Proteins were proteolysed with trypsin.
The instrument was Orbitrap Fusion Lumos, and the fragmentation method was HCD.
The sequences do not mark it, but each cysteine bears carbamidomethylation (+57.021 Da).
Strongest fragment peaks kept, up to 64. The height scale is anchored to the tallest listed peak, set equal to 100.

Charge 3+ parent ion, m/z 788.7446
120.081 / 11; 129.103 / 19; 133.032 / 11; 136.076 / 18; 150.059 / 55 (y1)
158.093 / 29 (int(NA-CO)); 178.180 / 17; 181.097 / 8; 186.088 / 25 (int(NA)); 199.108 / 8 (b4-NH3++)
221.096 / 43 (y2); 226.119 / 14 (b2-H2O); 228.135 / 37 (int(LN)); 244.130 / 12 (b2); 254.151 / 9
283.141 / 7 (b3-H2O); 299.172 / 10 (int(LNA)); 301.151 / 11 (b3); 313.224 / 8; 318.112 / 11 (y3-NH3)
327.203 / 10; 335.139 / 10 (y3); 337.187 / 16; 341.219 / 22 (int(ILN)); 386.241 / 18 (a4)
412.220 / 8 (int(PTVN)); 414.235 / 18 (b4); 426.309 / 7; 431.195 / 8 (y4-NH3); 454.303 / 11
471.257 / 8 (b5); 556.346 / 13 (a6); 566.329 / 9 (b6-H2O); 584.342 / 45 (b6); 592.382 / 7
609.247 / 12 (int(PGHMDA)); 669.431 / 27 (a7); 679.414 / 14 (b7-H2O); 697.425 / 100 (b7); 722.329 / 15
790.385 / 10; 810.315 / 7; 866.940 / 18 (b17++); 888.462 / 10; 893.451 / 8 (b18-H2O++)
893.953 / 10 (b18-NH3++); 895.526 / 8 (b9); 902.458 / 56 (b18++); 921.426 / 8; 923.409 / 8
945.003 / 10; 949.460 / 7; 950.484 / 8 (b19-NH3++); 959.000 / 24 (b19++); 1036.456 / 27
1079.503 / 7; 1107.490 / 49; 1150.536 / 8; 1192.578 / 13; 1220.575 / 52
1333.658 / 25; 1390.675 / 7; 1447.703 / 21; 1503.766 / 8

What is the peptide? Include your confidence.
DKGIGLIPTVNSPGHMDAILNAM - 99%

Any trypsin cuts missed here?
Missed cleavages: 1; C-terminal to K2.

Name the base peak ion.
What appears at m/z 697.425 is b7, namely the first 7 residues (DKGIGLI), charge 1+.

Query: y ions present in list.
y1, y2 and y3.